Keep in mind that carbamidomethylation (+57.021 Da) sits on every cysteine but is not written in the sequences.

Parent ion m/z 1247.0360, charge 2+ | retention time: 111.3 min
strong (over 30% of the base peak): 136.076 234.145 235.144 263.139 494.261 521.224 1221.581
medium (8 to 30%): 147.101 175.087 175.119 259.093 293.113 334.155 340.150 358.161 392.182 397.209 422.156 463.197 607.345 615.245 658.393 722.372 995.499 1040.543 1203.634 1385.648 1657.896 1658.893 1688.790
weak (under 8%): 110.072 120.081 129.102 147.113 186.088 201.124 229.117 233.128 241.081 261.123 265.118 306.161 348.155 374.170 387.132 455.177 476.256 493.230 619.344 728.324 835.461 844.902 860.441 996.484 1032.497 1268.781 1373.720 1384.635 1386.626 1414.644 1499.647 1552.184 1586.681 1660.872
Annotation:
y1-H2O	129.10
immonium Y	136.08
y1	147.11
internal EV-CO	201.12
internal EV	229.12
internal YP-CO	233.13
y2	234.15
a2	235.14
internal EE-H2O	241.08
internal EE	259.09
internal YP	261.12
b2	263.14
internal YE-CO	265.12
internal YE	293.11
internal EEV-H2O	340.15
internal PYS	348.16
internal EEV	358.16
b3-H2O	374.17
internal PEC	387.13
b3	392.18
y3	397.21
internal YEE	422.16
y4-H2O	476.26
a4	493.23
y4	494.26
b4	521.22
y5	607.35
internal PECLD	615.25
y6	722.37
internal PECLDL	728.32
y7	835.46
y10	1221.58
y11	1384.64
y11 M+1	1385.65
Peptide: VYEEVDGDSDYPECLDLPYSK (confident, 99%)
Elemental formula: C109H157N23O42S; Error: -0.1 ppm; Cleavages seen: 12 of 20; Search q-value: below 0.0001; Source protein: Uncharacterized protein (CHLRE_11g482001v5, A0A2K3D8S7); Protein positions: 329-349; Protein's organism: Chlamydomonas reinhardtii; Observed mass: 2492.057 Da

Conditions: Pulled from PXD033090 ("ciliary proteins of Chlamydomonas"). The sample analysed here came from Chlamydomonas reinhardtii. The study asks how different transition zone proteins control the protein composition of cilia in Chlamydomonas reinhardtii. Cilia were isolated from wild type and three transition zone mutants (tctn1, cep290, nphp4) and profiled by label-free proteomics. Sample details: strain: 21gr (CC-1690, mt+); genotype: wild type; material: cilia. The peptides come from proteins digested with trypsin. The mass spectrometer used was Q Exactive HF, with HCD as the fragmentation method.